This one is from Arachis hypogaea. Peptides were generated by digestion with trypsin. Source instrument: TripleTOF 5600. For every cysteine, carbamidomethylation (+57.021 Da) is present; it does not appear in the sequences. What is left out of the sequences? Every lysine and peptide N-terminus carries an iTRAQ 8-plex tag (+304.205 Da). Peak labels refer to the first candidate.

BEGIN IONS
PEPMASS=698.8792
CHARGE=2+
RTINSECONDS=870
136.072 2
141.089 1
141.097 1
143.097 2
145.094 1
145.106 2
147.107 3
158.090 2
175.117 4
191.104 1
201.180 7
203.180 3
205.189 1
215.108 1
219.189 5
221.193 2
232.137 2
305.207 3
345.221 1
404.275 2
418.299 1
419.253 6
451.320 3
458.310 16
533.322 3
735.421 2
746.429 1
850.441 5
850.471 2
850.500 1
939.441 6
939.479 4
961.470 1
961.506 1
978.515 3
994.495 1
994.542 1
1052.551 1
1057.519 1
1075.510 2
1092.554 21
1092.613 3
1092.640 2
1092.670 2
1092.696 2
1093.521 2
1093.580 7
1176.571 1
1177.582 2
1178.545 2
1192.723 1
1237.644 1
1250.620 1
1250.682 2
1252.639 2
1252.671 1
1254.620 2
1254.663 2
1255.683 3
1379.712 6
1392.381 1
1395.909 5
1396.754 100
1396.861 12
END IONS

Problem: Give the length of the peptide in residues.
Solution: 10 residues in total.

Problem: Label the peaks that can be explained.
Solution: 136.072: imm. Y, 158.090: y1-NH3, 175.117: y1, 232.137: y2, 345.221: y3, 419.253: b1, 458.310: y4, 850.441: y8, 939.441: b6, 961.470: y9-NH3, 978.515: y9, 1052.551: b7

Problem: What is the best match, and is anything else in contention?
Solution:
1. NQGGYDLLGR	99%

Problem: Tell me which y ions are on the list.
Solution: y1, y2, y3, y4, y8 and y9.

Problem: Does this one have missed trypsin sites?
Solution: Count: 0.